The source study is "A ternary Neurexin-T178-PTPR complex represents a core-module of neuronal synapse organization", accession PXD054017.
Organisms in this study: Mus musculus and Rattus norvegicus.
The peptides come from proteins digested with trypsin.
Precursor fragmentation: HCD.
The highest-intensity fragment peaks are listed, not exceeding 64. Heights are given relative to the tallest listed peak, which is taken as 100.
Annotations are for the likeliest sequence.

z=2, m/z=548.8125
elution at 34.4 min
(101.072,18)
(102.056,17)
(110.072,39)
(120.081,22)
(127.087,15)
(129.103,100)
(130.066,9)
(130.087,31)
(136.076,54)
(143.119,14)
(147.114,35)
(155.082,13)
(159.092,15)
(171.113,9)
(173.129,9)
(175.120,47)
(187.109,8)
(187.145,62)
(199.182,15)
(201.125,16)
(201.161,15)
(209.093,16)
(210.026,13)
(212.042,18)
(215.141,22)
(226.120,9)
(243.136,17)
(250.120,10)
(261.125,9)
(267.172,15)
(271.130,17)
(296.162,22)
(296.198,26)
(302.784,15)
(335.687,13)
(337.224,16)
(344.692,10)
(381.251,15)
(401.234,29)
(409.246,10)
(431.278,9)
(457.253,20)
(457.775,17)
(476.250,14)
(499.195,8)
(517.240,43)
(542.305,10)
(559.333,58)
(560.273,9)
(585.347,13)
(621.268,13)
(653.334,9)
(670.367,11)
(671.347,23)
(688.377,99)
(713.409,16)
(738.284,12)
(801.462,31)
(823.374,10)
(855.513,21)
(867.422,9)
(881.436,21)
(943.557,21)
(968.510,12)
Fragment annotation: immonium Q = 101.072 | immonium E = 102.056 | y1-H2O = 129.103 | y1-NH3 = 130.087 | y1 = 147.114 | a2 = 155.082 | b3 = 296.162 | y5-H2O 2+ = 335.687 | y5 2+ = 344.692 | a4 = 381.251 | y6 2+ = 401.234 | b4 = 409.246 | y3 = 431.278 | y7 2+ = 457.775 | y4-NH3 = 542.305 | y4 = 559.333 | y5-H2O = 670.367 | y5-NH3 = 671.347 | y5 = 688.377 | y6 = 801.462
Candidate sequences:
#1 [Gln->pyro-Glu]-QALLEQQRK 0.99
Modified residues: cyclisation to pyroglutamate on the N-terminus | Calculated mass: 1095.6037 Da | Precursor error: +6.2 ppm | Bond coverage: 6 of 8 | Precursor neutral mass: 1095.610 Da | Residues the ladder does not order: Q1-A2, Q7-R8